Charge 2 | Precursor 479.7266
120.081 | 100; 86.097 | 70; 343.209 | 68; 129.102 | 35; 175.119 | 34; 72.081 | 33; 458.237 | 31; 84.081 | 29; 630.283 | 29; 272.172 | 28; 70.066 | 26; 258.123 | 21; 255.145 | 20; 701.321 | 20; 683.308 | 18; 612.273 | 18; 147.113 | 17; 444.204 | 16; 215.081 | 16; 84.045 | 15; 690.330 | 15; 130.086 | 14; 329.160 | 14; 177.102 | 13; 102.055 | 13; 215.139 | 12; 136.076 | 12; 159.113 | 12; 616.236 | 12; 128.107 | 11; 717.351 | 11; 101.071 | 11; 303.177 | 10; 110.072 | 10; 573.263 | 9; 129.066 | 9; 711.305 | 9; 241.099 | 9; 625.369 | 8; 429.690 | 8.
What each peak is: Imm-E-H2O 84.045 | Imm-E 102.055 | Imm-Y 136.076 | y1 175.119 | b2 258.123 | b3 329.160 | y6^2 444.204 | y4-H2O 612.273 | y4 630.283 | y5-H2O 683.308 | y5 701.321
Best match: AWAEYYR
ID confidence: probable, 95%
PTMs: none | Matched intensity: 24% | Cleavages seen: 4 of 6 | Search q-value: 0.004 | Observed mass: 957.439 Da | Stretches of unproven order: E4-Y6

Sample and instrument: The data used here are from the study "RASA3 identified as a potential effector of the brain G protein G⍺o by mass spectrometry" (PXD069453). This sample is of Mus musculus origin. Experimental condition: material: whole brain lysate immunoprecipitate; treatment: anti-Gαo IP, GTPγS; dose: 100 µM nucleotide; extract: gel plug in-gel tryptic digest. The digesting enzyme was trypsin. Tandem mass spectra were obtained on Q Exactive Plus.